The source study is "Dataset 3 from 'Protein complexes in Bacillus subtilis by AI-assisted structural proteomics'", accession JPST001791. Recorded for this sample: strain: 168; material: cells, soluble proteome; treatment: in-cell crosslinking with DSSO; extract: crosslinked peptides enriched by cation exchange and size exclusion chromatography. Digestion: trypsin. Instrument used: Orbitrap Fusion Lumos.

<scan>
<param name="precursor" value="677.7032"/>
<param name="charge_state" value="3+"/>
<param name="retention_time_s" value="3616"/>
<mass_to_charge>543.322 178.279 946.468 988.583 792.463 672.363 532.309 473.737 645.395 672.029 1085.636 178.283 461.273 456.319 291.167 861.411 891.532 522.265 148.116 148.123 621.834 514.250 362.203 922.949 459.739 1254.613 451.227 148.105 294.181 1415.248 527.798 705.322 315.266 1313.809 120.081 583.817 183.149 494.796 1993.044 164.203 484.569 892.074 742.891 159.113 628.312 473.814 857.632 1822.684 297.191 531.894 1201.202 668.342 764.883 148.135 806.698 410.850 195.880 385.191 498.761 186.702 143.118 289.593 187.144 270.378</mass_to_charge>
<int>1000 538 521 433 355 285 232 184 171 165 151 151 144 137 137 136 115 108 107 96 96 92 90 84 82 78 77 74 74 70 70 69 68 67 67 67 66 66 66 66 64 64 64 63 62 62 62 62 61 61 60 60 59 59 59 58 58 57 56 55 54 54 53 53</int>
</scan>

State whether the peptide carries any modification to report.
Yes. Reportable: oxidation on M6.

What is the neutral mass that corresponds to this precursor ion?
With 1.00728 as the proton mass, (m/z − 1.00728) × 3 = 2030.088 Da.

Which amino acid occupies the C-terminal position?
Lysine, K.

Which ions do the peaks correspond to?
| m/z | ion |
|---|---|
| 543.322 | y11^2 |
| 946.468 | b8 |
| 988.583 | y10 |
| 792.463 | y8 |
| 672.363 | parent-17^3+i |
| 532.309 | y6 |
| 473.737 | b8^2 |
| 645.395 | y7 |
| 672.029 | parent-17^3 |
| 1085.636 | y11 |
| 461.273 | y5 |
| 456.319 | b4 |
| 291.167 | y3 |
| 891.532 | y9 |
| 522.265 | b9^2 |
| 362.203 | y4 |
| 294.181 | PPV internal |
| 120.081 | imm(F) |
| 494.796 | y10^2 |

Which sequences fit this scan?
KTLLNM[Oxidation]DNPPVFLAVASGK
ID confidence: 0.99

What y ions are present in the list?
y3, y4, y5, y6, y7, y8, y9, y10 and y11.

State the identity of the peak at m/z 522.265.
The ion observed at m/z 522.265 is b9^2. It represents the first 9 residues (KTLLNMDNP), charge 2+.

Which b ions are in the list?
b4, b8 and b9.

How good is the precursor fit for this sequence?
Using the theoretical m/z of 677.7030, one obtains an error of +0.4 ppm.